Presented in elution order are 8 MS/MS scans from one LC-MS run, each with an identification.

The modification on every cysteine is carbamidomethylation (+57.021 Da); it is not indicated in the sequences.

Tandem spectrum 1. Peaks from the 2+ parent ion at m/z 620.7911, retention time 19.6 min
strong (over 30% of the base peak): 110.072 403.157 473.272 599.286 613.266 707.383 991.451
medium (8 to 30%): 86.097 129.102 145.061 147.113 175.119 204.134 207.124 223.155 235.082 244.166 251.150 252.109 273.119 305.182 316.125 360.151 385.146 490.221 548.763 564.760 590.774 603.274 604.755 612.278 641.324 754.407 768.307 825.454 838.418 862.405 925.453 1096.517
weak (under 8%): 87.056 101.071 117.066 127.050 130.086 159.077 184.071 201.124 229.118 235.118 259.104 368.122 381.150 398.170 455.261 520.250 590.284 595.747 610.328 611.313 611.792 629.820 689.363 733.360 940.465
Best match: [+43.0058]-TGNSMPHPATGK [99%]
Peaks accounted for:
87.056 → Imm-N
110.072 → Imm-H
117.066 → a1
129.102 → y1-18
130.086 → y1-17
145.061 → b1
147.113 → y1
159.077 → int(TG)
184.071 → b2-18
204.134 → y2
207.124 → int(PH-28)
235.118 → int(PH)
259.104 → int(GNS)
305.182 → y3
316.125 → b3
385.146 → b4-18
403.157 → b4
455.261 → y5-18
473.272 → y5
520.250 → y10^2
548.763 → y11^2
610.328 → y6
611.792 → precursor-18^2
612.278 → precursor-17^2
707.383 → y7
768.307 → b7
838.418 → y8
925.453 → y9
1096.517 → y11

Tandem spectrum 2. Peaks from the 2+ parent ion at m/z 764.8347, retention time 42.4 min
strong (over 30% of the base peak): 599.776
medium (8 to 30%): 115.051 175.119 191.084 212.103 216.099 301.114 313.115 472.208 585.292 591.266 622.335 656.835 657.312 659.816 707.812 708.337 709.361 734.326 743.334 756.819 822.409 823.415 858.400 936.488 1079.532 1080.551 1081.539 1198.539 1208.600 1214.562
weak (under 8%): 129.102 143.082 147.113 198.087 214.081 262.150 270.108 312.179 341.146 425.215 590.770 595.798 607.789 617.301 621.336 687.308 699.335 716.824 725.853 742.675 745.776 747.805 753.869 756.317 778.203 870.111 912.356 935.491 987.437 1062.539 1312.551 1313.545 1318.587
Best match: [+43.0058]-ATDPNECIICHR [99%]
Peaks accounted for:
115.051 → b1
175.119 → y1
198.087 → b2-18
212.103 → int(PN)
216.099 → b2
312.179 → y2
313.115 → b3-18
341.146 → int(PNE)
472.208 → y3
585.292 → y4
590.770 → y9-18^2
591.266 → y9-17^2
599.776 → y9^2
707.812 → y11^2
756.317 → precursor-17^2
858.400 → y6
987.437 → y7
1198.539 → y9

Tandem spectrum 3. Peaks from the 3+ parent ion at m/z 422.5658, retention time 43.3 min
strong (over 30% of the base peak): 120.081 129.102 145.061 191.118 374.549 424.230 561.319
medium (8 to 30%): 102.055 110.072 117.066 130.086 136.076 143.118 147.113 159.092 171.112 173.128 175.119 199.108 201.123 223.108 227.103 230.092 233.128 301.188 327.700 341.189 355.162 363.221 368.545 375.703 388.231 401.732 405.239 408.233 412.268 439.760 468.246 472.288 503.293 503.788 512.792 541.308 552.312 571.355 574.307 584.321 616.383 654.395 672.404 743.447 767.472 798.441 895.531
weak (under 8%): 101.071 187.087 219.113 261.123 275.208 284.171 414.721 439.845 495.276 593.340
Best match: [+43.0058]-TPEQLLEHKK [99%]
Peaks accounted for:
101.071 → Imm-Q
102.055 → Imm-E
110.072 → Imm-H
117.066 → a1
129.102 → y1-18
130.086 → y1-17
145.061 → b1
147.113 → y1
275.208 → y2
327.700 → y5^2
355.162 → int(PEQ)
374.549 → y9^3
412.268 → y3
439.760 → y7-17^2
468.246 → int(PEQL)
503.788 → y8-18^2
512.792 → y8^2
541.308 → y4
552.312 → y9-18^2
561.319 → y9^2
654.395 → y5
767.472 → y6
895.531 → y7

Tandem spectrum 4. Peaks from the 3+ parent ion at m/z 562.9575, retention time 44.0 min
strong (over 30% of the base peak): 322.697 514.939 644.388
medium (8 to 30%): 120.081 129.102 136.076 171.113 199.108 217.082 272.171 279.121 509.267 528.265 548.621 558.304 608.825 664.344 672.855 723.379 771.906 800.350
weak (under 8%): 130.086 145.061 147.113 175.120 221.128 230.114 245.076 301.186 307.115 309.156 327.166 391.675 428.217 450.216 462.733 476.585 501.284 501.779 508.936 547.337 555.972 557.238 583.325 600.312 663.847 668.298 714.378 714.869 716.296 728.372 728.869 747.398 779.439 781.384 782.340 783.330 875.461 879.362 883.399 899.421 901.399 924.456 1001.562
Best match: [+43.0058]-TPTQTNGSNVPFKPR [99%]
Peaks accounted for:
120.081 → Imm-F
145.061 → b1
171.113 → int(PT-28)
175.120 → y1
199.108 → int(PT)
230.114 → int(TQ)
272.171 → y2
309.156 → int(PTQ-18)
322.697 → y5^2
327.166 → int(PTQ)
428.217 → int(PTQT)
501.284 → y9^2
514.939 → y14^3
547.337 → y4
558.304 → y10^2
600.312 → y11-17^2
608.825 → y11^2
644.388 → y5
663.847 → y12-18^2
664.344 → y12-17^2
668.298 → b6-18
672.855 → y12^2
714.378 → y13-18^2
714.869 → y13-17^2
723.379 → y13^2
771.906 → y14^2
1001.562 → y9

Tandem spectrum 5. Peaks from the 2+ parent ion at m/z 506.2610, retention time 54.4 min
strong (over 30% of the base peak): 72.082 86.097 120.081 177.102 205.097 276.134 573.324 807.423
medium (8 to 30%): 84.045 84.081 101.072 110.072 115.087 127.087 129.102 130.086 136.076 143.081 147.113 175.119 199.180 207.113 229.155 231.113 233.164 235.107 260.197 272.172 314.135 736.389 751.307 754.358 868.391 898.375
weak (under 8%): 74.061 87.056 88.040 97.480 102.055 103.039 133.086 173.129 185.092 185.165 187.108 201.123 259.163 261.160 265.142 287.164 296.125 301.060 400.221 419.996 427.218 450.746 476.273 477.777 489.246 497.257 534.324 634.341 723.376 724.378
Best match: GFAYPSELK [99%]
Peaks accounted for:
84.045 → Imm-E-18
84.081 → Imm-K-17
86.097 → Imm-L/I
102.055 → Imm-E
120.081 → Imm-F
129.102 → y1-18
130.086 → y1-17
136.076 → Imm-Y
147.113 → y1
177.102 → a2
185.092 → int(PS)
205.097 → b2
207.113 → int(AY-28)
235.107 → int(AY)
260.197 → y2
276.134 → b3
287.164 → y5^2
296.125 → int(PSE-18)
314.135 → int(PSE)
427.218 → int(PSEL)
476.273 → y4
497.257 → precursor-18^2
573.324 → y5
736.389 → y6
807.423 → y7

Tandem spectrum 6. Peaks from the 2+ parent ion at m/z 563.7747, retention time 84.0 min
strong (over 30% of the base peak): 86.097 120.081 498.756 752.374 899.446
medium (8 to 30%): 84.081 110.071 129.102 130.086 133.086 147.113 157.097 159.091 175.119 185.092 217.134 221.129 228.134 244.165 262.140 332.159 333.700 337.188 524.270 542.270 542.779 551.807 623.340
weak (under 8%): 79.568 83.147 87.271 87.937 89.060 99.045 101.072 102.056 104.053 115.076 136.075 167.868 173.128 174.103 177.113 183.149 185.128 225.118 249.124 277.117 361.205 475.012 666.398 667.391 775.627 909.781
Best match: [+43.0058]-SPFEVYVDK [99%]
Peaks accounted for:
84.081 → Imm-K-17
102.056 → Imm-E
120.081 → Imm-F
129.102 → y1-18
130.086 → y1-17
136.075 → Imm-Y
147.113 → y1
262.140 → y2
361.205 → y3
498.756 → y8^2
524.270 → y4
623.340 → y5
752.374 → y6
899.446 → y7

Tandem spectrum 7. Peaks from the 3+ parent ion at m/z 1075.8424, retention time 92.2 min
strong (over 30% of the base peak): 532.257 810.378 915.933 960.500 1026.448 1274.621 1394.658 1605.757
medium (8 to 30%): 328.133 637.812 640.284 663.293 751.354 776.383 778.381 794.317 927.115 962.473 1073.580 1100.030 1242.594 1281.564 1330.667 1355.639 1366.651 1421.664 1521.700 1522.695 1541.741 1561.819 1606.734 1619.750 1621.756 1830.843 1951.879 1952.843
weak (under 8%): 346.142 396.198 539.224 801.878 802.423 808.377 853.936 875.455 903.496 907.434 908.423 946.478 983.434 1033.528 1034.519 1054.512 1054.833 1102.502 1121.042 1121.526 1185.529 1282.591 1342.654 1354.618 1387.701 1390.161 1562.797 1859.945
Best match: QRQPMPASMPGTLPNPTM[+15.9949]PGSSAVLMPMER [90%]
Peaks accounted for:
328.133 → int(PTM[+15.9949]-18)
346.142 → int(PTM[+15.9949])
396.198 → b3-17
532.257 → y4
637.812 → y12^2
663.293 → y5
776.383 → y6
778.381 → y15-64^2
801.878 → y15-17^2
810.378 → y15^2
875.455 → y7
907.434 → y17-17^2
915.933 → y17^2
946.478 → y8
1033.528 → y9
1054.512 → precursor-64^3
1100.030 → y21^2
1274.621 → y12
1282.591 → b12
1421.664 → y13
1522.695 → y14
1619.750 → y15
1830.843 → y17

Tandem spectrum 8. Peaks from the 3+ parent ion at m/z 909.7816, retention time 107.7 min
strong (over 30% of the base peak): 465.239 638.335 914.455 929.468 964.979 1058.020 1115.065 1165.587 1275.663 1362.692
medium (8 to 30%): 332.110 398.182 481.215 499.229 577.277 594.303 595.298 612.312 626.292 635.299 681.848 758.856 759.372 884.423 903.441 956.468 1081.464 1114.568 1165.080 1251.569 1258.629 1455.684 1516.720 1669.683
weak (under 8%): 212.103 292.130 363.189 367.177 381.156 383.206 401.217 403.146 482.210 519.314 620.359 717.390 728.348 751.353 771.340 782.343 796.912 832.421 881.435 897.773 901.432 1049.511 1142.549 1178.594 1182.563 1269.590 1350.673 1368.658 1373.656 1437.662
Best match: NPWTLWTPLTPNYPDRQPWTDK selected as M+1 [90%]
Peaks accounted for:
212.103 → b2
363.189 → y3
381.156 → b3-17
383.206 → int(WTL-18)
398.182 → b3
401.217 → int(WTL)
481.215 → b4-18
482.210 → b4-17
499.229 → b4
594.303 → b5-18
595.298 → b5-17
612.312 → b5
758.856 → y12^2
881.435 → b7-18
903.441 → precursor-18^3
914.455 → y15^2
956.468 → y16-17^2
964.979 → y16^2
1049.511 → y17-17^2
1058.020 → y17^2
1114.568 → y18^2
1115.065 → y18^2+i
1142.549 → y9
1165.080 → y19^2
1165.587 → y19^2+i
1182.563 → b19^2
1516.720 → y12

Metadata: Source organism: Homo sapiens. Sample conditions: strain: U2OS; treatment: untreated; time: 0 h; extract: His10-SUMO-2 conjugate purification (denaturing). The peptides result from digestion with trypsin. Which fragmentation method? HCD.